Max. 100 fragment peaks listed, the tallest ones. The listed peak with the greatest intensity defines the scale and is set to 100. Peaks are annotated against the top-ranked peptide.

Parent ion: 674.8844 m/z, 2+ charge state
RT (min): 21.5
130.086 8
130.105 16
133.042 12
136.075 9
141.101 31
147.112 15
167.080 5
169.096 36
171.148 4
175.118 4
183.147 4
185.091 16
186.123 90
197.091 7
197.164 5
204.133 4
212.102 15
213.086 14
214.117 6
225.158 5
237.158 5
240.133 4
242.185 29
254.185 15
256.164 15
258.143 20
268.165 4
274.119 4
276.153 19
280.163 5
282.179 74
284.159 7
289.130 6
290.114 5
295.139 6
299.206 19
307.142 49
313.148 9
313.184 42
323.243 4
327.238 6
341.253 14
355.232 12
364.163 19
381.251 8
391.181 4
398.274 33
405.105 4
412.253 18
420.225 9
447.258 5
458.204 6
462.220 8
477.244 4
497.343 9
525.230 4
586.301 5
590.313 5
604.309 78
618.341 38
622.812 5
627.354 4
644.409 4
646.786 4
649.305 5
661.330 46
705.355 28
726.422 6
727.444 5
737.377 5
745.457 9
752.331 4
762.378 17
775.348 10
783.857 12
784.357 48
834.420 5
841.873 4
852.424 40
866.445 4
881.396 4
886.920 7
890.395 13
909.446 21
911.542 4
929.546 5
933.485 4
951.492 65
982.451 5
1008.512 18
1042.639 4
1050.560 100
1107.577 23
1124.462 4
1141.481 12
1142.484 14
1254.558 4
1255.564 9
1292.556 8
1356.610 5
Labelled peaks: {"y1 +K": 147.112, "y2 +C[Carbamidomethyl]": 307.142, "y3 +I": 420.225, "y5 +PS": 604.309, "y6 +T": 705.355, "y7 +F": 852.424, "y8 +V": 951.492, "y9 +V": 1050.560, "y10(2+) +K[Carbamidomethyl]": 618.341, "b2 +IK[Carbamidomethyl]": 299.206, "b3 +V": 398.274, "b4 +V": 497.343, "b5 +F": 644.409, "b6 +T": 745.457, "b8 +PS": 929.546, "y1-NH3": 130.086, "y2-H2O": 289.130, "y2-NH3": 290.114, "y5-H2O": 586.301, "y7-H2O": 834.420, "y8-H2O": 933.485, "b2-NH3": 282.179, "b3-NH3": 381.251, "b6-H2O": 727.444, "PS-H2O internal": 167.080, "PS internal": 185.091, "IC[Carbamidomethyl] internal": 274.119, "VVFT internal": 447.258, "PSIC[Carbamidomethyl] internal": 458.204, "Imm-C(cam)": 133.042}
Peptide candidates: {"IK[Carbamidomethyl]VVFTPSIC[Carbamidomethyl]K": "70%"}
Precursor neutral mass: 1347.754 Da

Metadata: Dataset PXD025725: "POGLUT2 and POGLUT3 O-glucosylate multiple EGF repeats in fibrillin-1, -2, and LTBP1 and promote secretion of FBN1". Species sampled: Homo sapiens. The sample: strain: HEK293T; material: recombinant protein purified from conditioned medium; genotype: wild type; protein: LTBP1. The peptides result from digestion with trypsin. Spectra were recorded on Q Exactive using HCD fragmentation.